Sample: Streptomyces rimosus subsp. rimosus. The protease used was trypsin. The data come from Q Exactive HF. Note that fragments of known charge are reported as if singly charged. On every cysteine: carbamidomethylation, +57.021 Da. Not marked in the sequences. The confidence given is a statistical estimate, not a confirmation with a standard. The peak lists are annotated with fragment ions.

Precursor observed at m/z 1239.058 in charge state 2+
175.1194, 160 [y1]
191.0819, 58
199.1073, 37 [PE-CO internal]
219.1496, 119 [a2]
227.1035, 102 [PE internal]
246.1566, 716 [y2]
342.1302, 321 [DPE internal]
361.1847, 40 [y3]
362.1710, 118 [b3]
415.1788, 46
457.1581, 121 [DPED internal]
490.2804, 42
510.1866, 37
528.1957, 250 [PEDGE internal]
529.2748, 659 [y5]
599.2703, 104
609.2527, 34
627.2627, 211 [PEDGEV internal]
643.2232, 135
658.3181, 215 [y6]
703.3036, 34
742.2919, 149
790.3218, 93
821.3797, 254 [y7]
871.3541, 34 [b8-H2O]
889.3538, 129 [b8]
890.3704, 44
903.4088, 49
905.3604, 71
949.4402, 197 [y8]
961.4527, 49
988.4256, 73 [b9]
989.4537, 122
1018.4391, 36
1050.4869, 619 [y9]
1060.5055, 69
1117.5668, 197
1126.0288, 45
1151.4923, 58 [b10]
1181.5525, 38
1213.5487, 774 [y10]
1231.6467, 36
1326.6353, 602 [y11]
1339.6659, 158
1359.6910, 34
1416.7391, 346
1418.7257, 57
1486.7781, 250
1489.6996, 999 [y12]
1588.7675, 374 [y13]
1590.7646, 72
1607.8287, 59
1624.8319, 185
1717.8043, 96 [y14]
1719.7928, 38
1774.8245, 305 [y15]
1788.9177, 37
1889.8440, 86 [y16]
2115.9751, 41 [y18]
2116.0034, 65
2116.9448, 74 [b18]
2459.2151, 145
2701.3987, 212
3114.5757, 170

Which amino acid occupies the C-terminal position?
Arginine, R.

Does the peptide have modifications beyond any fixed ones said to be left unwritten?
None to report.

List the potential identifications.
{"FVDPEDGEVYLYTQYEPADAR": "very high, 99%"}

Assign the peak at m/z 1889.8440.
Peak m/z 1889.8440 -> y16: the last 16 residues (DGEVYLYTQYEPADAR), charge 1+.

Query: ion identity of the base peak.
The peak at m/z 1489.6996 is y12: the last 12 residues (YLYTQYEPADAR), charge 1+.